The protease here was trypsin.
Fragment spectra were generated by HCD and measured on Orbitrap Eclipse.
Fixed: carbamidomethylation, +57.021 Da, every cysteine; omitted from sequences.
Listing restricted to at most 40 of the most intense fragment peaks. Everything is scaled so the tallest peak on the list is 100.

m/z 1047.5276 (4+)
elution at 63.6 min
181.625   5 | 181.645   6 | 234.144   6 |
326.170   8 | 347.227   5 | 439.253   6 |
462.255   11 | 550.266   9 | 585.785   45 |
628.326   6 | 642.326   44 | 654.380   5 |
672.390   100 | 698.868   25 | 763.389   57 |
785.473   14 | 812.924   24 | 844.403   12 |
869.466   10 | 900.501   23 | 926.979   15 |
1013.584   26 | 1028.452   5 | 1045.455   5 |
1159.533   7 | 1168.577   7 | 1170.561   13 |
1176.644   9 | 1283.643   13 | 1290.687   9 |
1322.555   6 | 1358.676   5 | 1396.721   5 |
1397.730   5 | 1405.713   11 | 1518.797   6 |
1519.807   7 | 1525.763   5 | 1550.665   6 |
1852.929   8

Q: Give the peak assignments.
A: 234.14 is y2 | 347.23 is y3 | 462.26 is y4 | 672.39 is y6 | 785.47 is y7 | 900.50 is y8 | 1013.58 is y9 | 1176.64 is y10 | 1290.69 is y11 | 1405.71 is y12 | 1518.80 is y13 | 1358.68 is y38+++ | 844.40 is b9 | 550.27 is b12++ | 1170.56 is b13 | 585.79 is b13++ | 1283.64 is b14 | 642.33 is b14++ | 1396.72 is b15 | 698.87 is b15++ | 1525.76 is b16 | 763.39 is b16++ | 812.92 is b17++ | 869.47 is b18++ | 926.98 is b19++ | 654.38 is y6-H2O | 326.17 is int LDP | 439.25 is int LDIP | 1397.73 is b15 isotope | 1519.81 is y13 isotope

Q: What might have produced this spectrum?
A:
- IGHGGIHGDPSAALLEVLDPEQNNSFLDNYLDIPIDLSK (0.99)

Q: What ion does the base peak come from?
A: Identity of m/z 672.390: y6 - the last 6 residues (PIDLSK), charge 1+.

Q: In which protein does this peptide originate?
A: Lon protease homolog, mitochondrial (PIM1, P36775), residues 704 to 742.

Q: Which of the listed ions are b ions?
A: b9, b12, b13, b14, b15, b16, b17, b18 and b19.